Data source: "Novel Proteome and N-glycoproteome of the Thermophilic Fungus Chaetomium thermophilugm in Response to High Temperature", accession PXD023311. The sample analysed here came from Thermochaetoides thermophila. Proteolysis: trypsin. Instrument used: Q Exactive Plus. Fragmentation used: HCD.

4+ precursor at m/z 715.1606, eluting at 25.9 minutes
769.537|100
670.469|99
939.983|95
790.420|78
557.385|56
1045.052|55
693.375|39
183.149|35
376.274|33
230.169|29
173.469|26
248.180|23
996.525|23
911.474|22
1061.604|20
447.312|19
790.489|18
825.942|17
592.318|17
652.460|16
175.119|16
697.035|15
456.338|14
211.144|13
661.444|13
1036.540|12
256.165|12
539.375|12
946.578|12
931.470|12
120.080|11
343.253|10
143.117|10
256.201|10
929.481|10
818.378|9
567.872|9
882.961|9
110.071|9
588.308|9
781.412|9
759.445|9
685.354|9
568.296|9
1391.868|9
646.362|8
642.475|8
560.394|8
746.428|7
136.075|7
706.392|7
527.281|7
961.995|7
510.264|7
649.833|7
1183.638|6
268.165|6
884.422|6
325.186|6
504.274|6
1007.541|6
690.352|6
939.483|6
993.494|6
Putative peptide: (+229.16)-LITIVPIGGNAPLADK(+229.16)EEAQH(+57.02)R
Estimated probability: 0.70
Alternative assignments: none close
Peak annotations:
769.537|100 b5
670.469|99 b4
939.983|95 y15^2+
790.420|78 y11^2+
557.385|56 b3
1045.052|55 y17^2+
693.375|39 unassigned
183.149|35 int(PI-CO)
376.274|33 unassigned
230.169|29 intact tag
173.469|26 unassigned
248.180|23 unassigned
996.525|23 y16^2+
911.474|22 y14^2+
1061.604|20 unassigned
447.312|19 unassigned
790.489|18 unassigned
825.942|17 y12^2+
592.318|17 y7^2+
652.460|16 b4-H2O
175.119|16 y1
697.035|15 y17^3+
456.338|14 b2
211.144|13 int(PI)
661.444|13 unassigned
1036.540|12 y17-NH3^2+
256.165|12 unassigned
539.375|12 b3-H2O
946.578|12 unassigned
931.470|12 y15-NH3^2+
120.080|11 unassigned
343.253|10 b1
143.117|10 unassigned
256.201|10 unassigned
929.481|10 unassigned
818.378|9 unassigned
567.872|9 unassigned
882.961|9 y13^2+
110.071|9 immonium H
588.308|9 unassigned
781.412|9 y11-H2O^2+
759.445|9 unassigned
685.354|9 y9^2+
568.296|9 y4
1391.868|9 unassigned
646.362|8 unassigned
642.475|8 a4
560.394|8 unassigned
746.428|7 unassigned
136.075|7 unassigned
706.392|7 unassigned
527.281|7 y11^3+
961.995|7 unassigned
510.264|7 int(PIGGNA)
649.833|7 y8^2+
1183.638|6 y7
268.165|6 int(PIG)
884.422|6 unassigned
325.186|6 int(PIGG)
504.274|6 unassigned
1007.541|6 unassigned
690.352|6 unassigned
939.483|6 unassigned
993.494|6 unassigned